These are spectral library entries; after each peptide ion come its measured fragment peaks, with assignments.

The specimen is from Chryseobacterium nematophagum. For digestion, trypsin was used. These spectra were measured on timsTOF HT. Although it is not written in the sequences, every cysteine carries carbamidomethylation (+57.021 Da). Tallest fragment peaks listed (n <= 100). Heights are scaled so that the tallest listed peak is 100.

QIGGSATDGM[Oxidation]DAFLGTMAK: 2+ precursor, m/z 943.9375
339.167	4	b4-NH3
349.195	10	y3
382.209	4	?
389.171	5	?
408.192	14	?
421.228	4	?
426.198	9	b5-NH3
443.224	8	b5
450.235	5	y4
479.218	6	?
479.228	9	?
489.195	3	?
496.253	4	b6-H2O
503.229	6	?
507.260	45	y5
508.271	5	?
538.216	3	?
598.282	12	b7-NH3
615.307	7	b7
620.346	37	y6
652.772	4	?
673.286	3	?
678.805	4	y13-NH3++
681.655	4	?
692.333	3	?
695.301	10	?
722.303	4	?
723.323	8	?
730.335	12	b8
739.321	4	?
747.355	5	?
760.835	8	?
765.320	4	?
766.384	4	?
767.414	20	y7
769.416	5	?
814.355	4	y17-H2O++
815.360	7	?
823.854	13	?
823.871	26	?
826.374	4	?
828.900	7	?
838.451	14	y8
879.317	4	?
881.426	5	?
883.491	7	?
894.421	6	?
903.437	6	?
927.472	11	?
927.923	5	?
930.454	6	?
934.905	10	?
934.930	100	parent-H2O++
936.431	4	y9-NH3
937.474	5	?
939.487	4	?
945.948	8	?
946.462	15	?
948.531	5	?
950.488	4	?
953.472	9	y9
955.972	6	?
960.967	3	?
961.959	3	?
962.988	5	?
996.384	7	?
1014.396	3	?
1014.456	4	?
1031.400	5	b11-H2O
1100.516	4	y10
1103.431	9	b12-NH3
1146.148	5	?
1157.528	21	y11
1272.567	24	y12
1281.586	9	?
1373.605	12	y13
1373.626	6	b15-CH4SO
1444.661	6	y14
1503.637	6	?
1531.680	9	y15
1645.715	28	y17
1645.742	8	?
1758.786	13	y18
1804.843	8	?
1804.860	16	?
1822.873	21	?
1825.896	6	?
1850.851	15	?
1851.820	7	?
1852.921	6	?
1854.952	16	?
1865.975	6	?
1869.860	100	?
1878.956	8	?
1882.958	47	?
1887.050	11	?
1887.660	5	?
1888.867	71	?
1889.958	16	?
1890.030	19	?
Match probability: 0.99